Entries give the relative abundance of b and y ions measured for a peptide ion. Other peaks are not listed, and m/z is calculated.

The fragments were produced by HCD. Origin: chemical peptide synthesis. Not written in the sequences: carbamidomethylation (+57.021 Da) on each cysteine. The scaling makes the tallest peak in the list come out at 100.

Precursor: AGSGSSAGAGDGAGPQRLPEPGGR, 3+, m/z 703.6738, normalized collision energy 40
- (129.066 26) b2
- (175.119 49) y1
- (216.098 16) b3
- (273.119 8) b4
- (386.215 100) y4
- (515.257 4) y5
- (582.318 5) y11(2+)
- (612.310 36) y6
- (646.347 76) y13(2+)
- (703.860 15) y14(2+)
- (725.394 11) y7
- (732.371 19) y15(2+)
- (767.890 6) y16(2+)
- (796.400 34) y17(2+)
- (831.919 14) y18(2+)
- (875.435 15) y19(2+)

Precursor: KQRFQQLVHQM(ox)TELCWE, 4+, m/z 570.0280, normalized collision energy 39
- (148.060 100) y1
- (334.140 15) y2
- (408.727 7) b6(2+)
- (431.911 7) b10(3+)
- (465.269 4) b7(2+)
- (480.922 13) b11(3+)
- (514.605 4) b12(3+)
- (557.619 7) b13(3+)
- (583.333 24) b9(2+)
- (647.362 17) b10(2+)
- (688.389 5) b5
- (720.880 12) b11(2+)
- (771.404 6) b12(2+)
- (816.448 5) b6
- (835.925 25) b13(2+)
- (892.467 6) b14(2+)
- (929.532 9) b7
- (1028.600 16) b8
- (1165.659 7) b9

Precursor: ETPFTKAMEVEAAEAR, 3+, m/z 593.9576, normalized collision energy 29
- (175.119 11) y1
- (231.098 12) b2
- (246.156 23) y2
- (375.199 12) y3
- (446.236 28) y4
- (517.273 100) y5
- (602.803 4) y11(2+)
- (646.315 53) y6
- (653.327 17) y12(2+)
- (726.861 17) y13(2+)
- (745.384 20) y7
- (775.388 59) y14(2+)
- (775.398 59) b7
- (874.427 10) y8
- (1005.467 11) y9
- (1076.504 12) y10
- (1305.647 3) y12

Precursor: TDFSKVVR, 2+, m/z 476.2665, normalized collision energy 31
- (175.119 19) y1
- (217.082 45) b2
- (251.179 5) y4(2+)
- (274.187 11) y2
- (294.695 12) y5(2+)
- (364.150 9) b3
- (368.229 77) y6(2+)
- (373.256 36) y3
- (425.743 37) y7(2+)
- (451.182 3) b4
- (501.351 40) y4
- (579.277 2) b5
- (588.383 100) y5
- (678.346 3) b6
- (735.451 76) y6
- (777.414 2) b7
- (850.478 18) y7

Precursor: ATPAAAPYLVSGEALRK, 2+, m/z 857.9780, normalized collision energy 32
- (147.113 1) y1
- (173.092 4) b2
- (270.145 4) b3
- (303.214 2) y2
- (341.182 8) b4
- (412.219 15) b5
- (416.298 1) y3
- (483.256 12) b6
- (487.335 4) y4
- (616.854 17) y11(2+)
- (652.372 9) y12(2+)
- (673.399 5) y6
- (687.891 5) y13(2+)
- (760.431 18) y7
- (771.936 41) y15(2+)
- (822.459 1) y16(2+)
- (856.456 1) b9
- (859.500 15) y8
- (972.584 9) y9
- (1135.647 4) y10
- (1232.700 100) y11
- (1303.737 19) y12
- (1374.774 7) y13
- (1445.811 2) y14
- (1542.864 3) y15